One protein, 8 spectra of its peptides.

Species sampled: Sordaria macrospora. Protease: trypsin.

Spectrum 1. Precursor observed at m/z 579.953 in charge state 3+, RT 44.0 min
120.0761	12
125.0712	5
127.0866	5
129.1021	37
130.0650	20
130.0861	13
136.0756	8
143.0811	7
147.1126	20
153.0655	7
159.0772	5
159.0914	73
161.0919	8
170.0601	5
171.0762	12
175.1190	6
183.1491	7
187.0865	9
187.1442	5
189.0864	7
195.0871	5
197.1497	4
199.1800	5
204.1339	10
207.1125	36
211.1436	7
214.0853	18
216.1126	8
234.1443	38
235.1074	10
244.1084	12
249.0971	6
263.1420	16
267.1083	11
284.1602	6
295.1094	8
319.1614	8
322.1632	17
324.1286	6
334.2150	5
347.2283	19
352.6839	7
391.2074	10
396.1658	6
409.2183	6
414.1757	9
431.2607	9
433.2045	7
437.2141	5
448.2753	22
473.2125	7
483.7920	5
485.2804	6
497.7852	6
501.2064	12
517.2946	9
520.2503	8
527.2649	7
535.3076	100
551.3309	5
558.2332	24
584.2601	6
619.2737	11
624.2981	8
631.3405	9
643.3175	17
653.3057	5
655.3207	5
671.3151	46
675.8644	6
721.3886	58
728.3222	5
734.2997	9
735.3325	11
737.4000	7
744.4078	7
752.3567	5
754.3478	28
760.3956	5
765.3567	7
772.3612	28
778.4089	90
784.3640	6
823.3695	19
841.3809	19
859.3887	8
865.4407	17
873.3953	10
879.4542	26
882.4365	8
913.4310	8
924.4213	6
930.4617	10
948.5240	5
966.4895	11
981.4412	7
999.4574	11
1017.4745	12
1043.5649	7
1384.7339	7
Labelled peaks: 129.10: y1-H2O, 130.09: y1-NH3, 147.11: y1, 159.08: internal TG, 159.09: W immonium, 161.09: internal TS-CO, 171.08: internal TS-H2O, 189.09: internal TS, 195.09: internal HG, 207.11: a2, 216.11: internal GW-CO, 234.14: y2, 235.11: b2, 244.11: internal GW, 249.10: internal EH-H2O, 267.11: internal EH, 324.13: internal EHG, 347.23: y3, 352.68: y6-NH3++, 396.17: internal FEH-H2O, 409.22: internal HGLT, 414.18: internal FEH, 437.21: internal EHGL, 448.28: y4, 473.21: a4, 501.21: b4, 517.29: y5-H2O, 535.31: y5, 558.23: b5, 643.32: a6, 653.31: b6-H2O, 671.32: b6, 721.39: y6, 754.35: b7-H2O, 760.40: y7-H2O, 772.36: b7, 778.41: y7, 841.38: b8-H2O, 859.39: b8, 879.45: y8, 966.49: y9, 999.46: b10-H2O
Proposed peptide: SFEHGLTSTGWSTLSK 99%

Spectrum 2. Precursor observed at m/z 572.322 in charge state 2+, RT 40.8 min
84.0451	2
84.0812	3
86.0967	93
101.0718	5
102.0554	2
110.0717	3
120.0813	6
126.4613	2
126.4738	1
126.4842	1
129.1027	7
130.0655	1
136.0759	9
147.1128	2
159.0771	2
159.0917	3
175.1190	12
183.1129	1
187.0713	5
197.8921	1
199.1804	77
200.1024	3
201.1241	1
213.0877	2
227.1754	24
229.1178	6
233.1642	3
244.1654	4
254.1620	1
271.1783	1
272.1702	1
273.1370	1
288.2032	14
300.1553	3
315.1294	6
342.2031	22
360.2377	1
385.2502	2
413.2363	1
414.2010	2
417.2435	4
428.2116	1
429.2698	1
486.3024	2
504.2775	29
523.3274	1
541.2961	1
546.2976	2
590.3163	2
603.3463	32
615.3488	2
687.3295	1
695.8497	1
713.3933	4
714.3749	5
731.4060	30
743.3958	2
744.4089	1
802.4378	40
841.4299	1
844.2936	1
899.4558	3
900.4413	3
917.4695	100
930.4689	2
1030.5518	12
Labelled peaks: 84.05: E-H2O immonium, 86.10: L/I immonium, 101.07: Q immonium, 102.06: E immonium, 159.08: internal DA-CO, 175.12: y1, 187.07: internal DA, 199.18: a2, 200.10: internal AQ, 201.12: internal LD-CO, 227.18: b2, 229.12: internal LD, 271.18: y2-NH3, 288.20: y2, 300.16: internal LDA, 315.13: internal DAQ, 342.20: b3, 413.24: b4, 414.20: internal DAQV, 417.24: y3, 428.21: internal LDAQ, 504.28: y4, 541.30: b5, 603.35: y5, 713.39: y6-H2O, 714.37: y6-NH3, 731.41: y6, 802.44: y7, 899.46: y8-H2O, 900.44: y8-NH3, 917.47: y8, 1030.55: y9
Proposed peptide: LLDAQVSEIR 99%

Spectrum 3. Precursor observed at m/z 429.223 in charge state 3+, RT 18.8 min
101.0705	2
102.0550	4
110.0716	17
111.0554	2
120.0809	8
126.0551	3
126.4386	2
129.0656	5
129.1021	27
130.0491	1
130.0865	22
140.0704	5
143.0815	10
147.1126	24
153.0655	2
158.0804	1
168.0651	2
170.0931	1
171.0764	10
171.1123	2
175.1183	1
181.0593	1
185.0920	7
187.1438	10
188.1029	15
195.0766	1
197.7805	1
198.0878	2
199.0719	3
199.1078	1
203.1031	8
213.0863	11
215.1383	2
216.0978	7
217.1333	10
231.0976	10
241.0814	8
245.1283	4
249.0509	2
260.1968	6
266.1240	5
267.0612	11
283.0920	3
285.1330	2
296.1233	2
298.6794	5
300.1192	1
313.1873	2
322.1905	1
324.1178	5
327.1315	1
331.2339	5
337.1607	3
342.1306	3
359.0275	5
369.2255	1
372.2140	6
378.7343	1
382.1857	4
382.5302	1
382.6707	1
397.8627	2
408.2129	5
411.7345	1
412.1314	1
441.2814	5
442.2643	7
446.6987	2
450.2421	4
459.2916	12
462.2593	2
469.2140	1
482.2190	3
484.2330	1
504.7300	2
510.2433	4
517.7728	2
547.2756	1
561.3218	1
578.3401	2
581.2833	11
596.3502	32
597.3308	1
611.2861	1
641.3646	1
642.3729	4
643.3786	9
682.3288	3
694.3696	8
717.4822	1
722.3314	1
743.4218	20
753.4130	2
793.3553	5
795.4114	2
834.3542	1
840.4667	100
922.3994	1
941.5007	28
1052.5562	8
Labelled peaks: 101.07: Q immonium, 102.06: E immonium, 110.07: H immonium, 120.08: F immonium, 129.10: y1-H2O, 130.09: y1-NH3, 147.11: y1, 171.11: internal TP-CO, 188.10: a2, 198.09: b2-H2O, 199.07: b2-NH3, 199.11: internal TP, 203.10: internal TE-CO, 213.09: internal TE-H2O, 216.10: b2, 217.13: internal PF-CO, 231.10: internal TE, 245.13: internal PF, 260.20: y2, 266.12: internal HQ, 285.13: internal FH, 298.68: y5++, 313.19: internal QAL, 327.13: b3-H2O, 331.23: y3, 337.16: internal HQA, 372.21: y6++, 382.19: internal PFH, 441.28: y4-H2O, 442.26: y4-NH3, 459.29: y4, 462.26: y8-H2O++, 469.21: b8-H2O++, 484.23: internal FHQA, 504.73: b9-H2O++, 510.24: internal PFHQ, 581.28: internal PFHQA, 596.35: y5, 694.37: internal PFHQAL, 743.42: y6, 840.47: y7, 1052.56: y9-H2O
Proposed peptide: NTETPFHQALK 99%

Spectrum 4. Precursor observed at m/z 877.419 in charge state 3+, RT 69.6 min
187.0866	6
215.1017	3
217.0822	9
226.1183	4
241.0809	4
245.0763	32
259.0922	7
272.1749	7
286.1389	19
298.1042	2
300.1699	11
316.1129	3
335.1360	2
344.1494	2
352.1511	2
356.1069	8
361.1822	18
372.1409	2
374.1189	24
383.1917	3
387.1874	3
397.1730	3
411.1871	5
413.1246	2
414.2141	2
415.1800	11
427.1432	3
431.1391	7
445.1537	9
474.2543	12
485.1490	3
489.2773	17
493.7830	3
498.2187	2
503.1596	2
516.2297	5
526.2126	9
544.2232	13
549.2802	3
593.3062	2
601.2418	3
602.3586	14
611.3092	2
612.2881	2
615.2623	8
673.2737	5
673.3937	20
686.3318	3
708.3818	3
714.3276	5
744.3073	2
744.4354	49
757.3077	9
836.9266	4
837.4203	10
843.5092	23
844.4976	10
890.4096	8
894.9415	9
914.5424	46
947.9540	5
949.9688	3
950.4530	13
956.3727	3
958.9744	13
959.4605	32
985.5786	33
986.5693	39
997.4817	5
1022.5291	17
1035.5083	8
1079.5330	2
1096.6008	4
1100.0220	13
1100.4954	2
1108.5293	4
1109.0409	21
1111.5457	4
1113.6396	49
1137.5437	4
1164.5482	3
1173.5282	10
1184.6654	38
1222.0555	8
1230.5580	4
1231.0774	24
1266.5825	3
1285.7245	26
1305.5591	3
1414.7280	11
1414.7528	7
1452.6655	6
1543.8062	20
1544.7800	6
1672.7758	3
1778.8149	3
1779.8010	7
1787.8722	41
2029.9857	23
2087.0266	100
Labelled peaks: 215.10: internal VD, 217.08: internal DE-CO, 241.08: internal EE-H2O, 245.08: internal DE, 259.09: internal EE, 286.14: b3, 298.10: internal EEG-H2O, 316.11: internal EEG, 356.11: internal DEE-H2O, 361.18: y3, 374.12: internal DEE, 387.19: a4, 397.17: b4-H2O, 415.18: b4, 431.14: internal DEEG, 489.28: y4, 503.16: internal EDEE, 516.23: a5, 526.21: b5-H2O, 544.22: b5, 601.24: b6, 602.36: y5, 673.39: y6, 686.33: a7, 714.33: b7, 744.44: y7, 836.93: y16++, 843.51: y8, 914.54: y9, 949.97: y18-H2O++, 950.45: y18-NH3++, 958.97: y18++, 985.58: y10, 1035.51: y20-NH3++, 1096.60: y11-NH3, 1100.02: y21-NH3++, 1108.53: y21++, 1113.64: y11, 1164.55: y22-NH3++, 1184.67: y12, 1222.06: y23-NH3++, 1230.56: y23++, 1285.72: y13, 1414.75: y14, 1543.81: y15, 1787.87: y17, 2029.99: y19, 2087.03: y20
Proposed peptide: AVDEEGLEDEEETAQAAVAALKGER 99%

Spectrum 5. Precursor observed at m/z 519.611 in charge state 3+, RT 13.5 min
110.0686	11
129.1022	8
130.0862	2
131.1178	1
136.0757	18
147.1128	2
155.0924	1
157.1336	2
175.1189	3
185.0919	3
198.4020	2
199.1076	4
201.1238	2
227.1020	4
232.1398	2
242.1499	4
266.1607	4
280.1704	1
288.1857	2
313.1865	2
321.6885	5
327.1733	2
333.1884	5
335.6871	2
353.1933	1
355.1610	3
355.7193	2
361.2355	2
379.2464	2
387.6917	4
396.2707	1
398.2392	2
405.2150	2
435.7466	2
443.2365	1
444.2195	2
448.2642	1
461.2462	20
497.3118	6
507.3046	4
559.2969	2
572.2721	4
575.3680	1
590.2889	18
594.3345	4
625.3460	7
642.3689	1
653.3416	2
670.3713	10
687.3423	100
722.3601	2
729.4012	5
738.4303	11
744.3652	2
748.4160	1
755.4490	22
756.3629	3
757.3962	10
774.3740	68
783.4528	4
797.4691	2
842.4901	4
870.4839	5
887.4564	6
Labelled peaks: 136.08: Y immonium, 175.12: y1, 185.09: internal SP, 199.11: internal PE-CO, 201.12: internal IS, 227.10: internal PE, 232.14: y2, 242.15: internal LQ, 266.16: b2, 327.17: b5-NH3++, 333.19: y3, 335.69: b5++, 355.16: internal PEQ, 361.24: b3-H2O, 379.25: b3, 387.69: y7++, 405.22: internal LQY, 435.75: b7++, 443.24: y4-H2O, 444.22: y4-NH3, 461.25: y4, 507.30: b4, 590.29: y5, 642.37: a5, 653.34: b5-NH3, 670.37: b5, 687.34: y6, 756.36: y7-H2O, 774.37: y7, 783.45: b6, 842.49: a7, 870.48: b7, 887.46: y8
Proposed peptide: HKLQYISPEQTGR 99%

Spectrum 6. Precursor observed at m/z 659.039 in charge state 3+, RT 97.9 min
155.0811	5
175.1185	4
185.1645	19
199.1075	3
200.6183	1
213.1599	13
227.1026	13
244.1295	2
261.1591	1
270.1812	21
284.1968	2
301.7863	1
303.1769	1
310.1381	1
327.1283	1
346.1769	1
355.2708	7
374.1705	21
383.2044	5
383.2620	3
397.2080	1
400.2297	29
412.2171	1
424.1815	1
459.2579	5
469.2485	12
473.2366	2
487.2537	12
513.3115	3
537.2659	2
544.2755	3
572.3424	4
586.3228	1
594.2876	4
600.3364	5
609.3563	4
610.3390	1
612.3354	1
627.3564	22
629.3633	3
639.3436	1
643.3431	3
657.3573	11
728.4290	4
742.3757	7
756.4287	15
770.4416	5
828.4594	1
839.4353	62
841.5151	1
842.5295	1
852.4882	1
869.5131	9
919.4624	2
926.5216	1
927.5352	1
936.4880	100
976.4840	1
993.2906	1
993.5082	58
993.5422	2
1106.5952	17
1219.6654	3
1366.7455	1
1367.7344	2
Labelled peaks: 155.08: internal GP, 175.12: y1, 185.16: a2, 199.11: internal PE-CO, 200.62: y3++, 213.16: b2, 227.10: internal PE, 261.16: internal FL, 270.18: b3, 284.20: internal LGL, 303.18: y2, 310.14: internal PPD, 327.13: internal PDN, 355.27: a4, 374.17: internal PEF, 383.20: y3-NH3, 383.26: b4, 397.21: internal GLPE, 400.23: y3, 424.18: internal PPDN, 487.25: internal LPEF, 513.31: y4, 537.27: internal PPDNI, 600.34: internal PEFLL, 609.36: b6, 610.34: y11++, 627.36: y5, 657.36: internal PEFLLG, 728.43: a7, 742.38: y6, 756.43: b7, 839.44: y7, 841.52: a8, 869.51: b8, 919.46: y8-NH3, 936.49: y8, 976.48: y9-NH3, 993.51: y9, 1106.60: y10, 1219.67: y11, 1366.75: y12
Proposed peptide: VLGLPEFLLGPPDNIPQR 99%

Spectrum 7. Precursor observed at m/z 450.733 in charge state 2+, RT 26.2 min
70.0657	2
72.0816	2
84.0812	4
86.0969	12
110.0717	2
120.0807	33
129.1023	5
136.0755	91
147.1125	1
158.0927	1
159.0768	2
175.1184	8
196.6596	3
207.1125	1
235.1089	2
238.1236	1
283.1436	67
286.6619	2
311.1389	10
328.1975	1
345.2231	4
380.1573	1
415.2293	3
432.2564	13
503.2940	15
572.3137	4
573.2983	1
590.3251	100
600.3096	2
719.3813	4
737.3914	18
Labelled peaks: 86.10: L/I immonium, 120.08: F immonium, 136.08: Y immonium, 158.09: y1-NH3, 159.08: internal SA, 175.12: y1, 207.11: internal FS-CO, 235.11: internal FS, 283.14: a2, 286.66: y6-H2O++, 311.14: b2, 328.20: y3-NH3, 345.22: y3, 380.16: b3-H2O, 415.23: y4-NH3, 432.26: y4, 503.29: y5, 572.31: y6-H2O, 573.30: y6-NH3, 590.33: y6, 719.38: y7-H2O, 737.39: y7
Proposed peptide: YFSASGLR 99%

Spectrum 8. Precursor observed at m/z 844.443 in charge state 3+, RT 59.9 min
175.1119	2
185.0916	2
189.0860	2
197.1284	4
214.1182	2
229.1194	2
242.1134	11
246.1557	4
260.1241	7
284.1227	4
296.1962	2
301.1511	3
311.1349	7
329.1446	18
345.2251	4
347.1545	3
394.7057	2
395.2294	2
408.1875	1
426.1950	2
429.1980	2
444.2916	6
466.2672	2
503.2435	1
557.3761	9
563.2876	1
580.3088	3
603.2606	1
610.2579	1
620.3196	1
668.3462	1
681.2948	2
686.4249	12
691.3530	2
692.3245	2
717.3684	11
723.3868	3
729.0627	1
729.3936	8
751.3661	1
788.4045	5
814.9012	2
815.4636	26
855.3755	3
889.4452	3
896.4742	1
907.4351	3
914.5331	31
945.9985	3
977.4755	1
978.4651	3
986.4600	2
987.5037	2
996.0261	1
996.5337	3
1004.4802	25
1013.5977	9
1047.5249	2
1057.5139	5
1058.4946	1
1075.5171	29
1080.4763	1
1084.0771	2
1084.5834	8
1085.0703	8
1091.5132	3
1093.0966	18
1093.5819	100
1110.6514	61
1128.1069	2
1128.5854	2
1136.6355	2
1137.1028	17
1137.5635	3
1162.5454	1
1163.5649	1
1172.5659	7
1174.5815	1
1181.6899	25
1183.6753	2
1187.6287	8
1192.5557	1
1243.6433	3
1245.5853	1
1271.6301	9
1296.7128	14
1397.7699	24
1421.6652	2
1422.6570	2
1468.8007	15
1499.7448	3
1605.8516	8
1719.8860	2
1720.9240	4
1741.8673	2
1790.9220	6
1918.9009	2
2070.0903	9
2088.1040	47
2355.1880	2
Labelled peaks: 185.09: internal SP, 189.09: internal TS, 197.13: internal PV, 229.12: internal VE, 242.11: b3-H2O, 246.16: y2, 260.12: b3, 284.12: internal DAP, 296.20: internal PVV, 329.14: b4-H2O, 345.23: y3, 347.15: b4, 395.23: internal PPTV, 426.20: b5-H2O, 444.29: y4, 466.27: internal PPTVA, 557.38: y5, 580.31: internal PPTVAN, 686.42: y6, 815.46: y7, 914.53: y8, 987.50: y19-NH3++, 996.03: y19++, 1013.60: y9, 1084.08: y21-H2O++, 1084.58: y21-NH3++, 1093.10: y21++, 1110.65: y10, 1181.69: y11, 1296.71: y12, 1397.77: y13, 1421.67: b15, 1422.66: b15 isotope, 1468.80: y14, 1605.85: y15, 1719.89: y16, 1790.92: y17, 2070.09: y20-H2O, 2088.10: y20
Proposed peptide: SATSPPTVANHATDAPVVEELVVAR 99%

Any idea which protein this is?
Protein kinase domain-containing protein (SMACR_02506, A0A8S8ZEL1).